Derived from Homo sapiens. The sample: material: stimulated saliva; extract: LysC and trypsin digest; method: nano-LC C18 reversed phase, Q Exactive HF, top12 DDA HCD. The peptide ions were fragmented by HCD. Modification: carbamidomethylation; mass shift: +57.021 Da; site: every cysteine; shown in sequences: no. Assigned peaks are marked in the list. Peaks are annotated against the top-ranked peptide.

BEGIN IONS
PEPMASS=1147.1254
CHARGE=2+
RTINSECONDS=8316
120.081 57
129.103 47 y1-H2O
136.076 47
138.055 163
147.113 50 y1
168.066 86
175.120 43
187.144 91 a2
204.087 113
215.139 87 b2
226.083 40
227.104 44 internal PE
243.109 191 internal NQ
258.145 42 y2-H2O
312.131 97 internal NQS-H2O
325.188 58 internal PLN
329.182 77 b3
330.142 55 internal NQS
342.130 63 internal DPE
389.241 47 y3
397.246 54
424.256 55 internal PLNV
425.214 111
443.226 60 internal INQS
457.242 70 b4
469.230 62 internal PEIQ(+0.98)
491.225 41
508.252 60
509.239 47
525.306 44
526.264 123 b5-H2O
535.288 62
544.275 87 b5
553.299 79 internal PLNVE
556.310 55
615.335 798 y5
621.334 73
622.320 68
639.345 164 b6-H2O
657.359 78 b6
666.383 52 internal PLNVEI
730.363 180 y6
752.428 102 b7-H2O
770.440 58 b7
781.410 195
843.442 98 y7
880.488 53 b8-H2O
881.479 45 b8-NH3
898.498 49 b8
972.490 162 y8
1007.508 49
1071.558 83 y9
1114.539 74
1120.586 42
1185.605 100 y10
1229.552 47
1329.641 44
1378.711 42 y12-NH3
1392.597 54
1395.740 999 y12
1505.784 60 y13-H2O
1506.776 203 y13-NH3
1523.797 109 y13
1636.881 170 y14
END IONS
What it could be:
1. TINQSLLQPLNVEIDPEIQ(+0.98)K, probability 0.99
Modifications: deamidation on Q19 | Formula: C101H169N25O35 | Calculated mass: 2292.2213 Da | Source protein: Keratin, type II cytoskeletal 1 (KRT1, P04264) | Position in protein: 156-175 | Observed mass: 2292.236 Da | Order not fixed by the main ion series: T1-I2, P9-L10, P16-E17, I18-Q19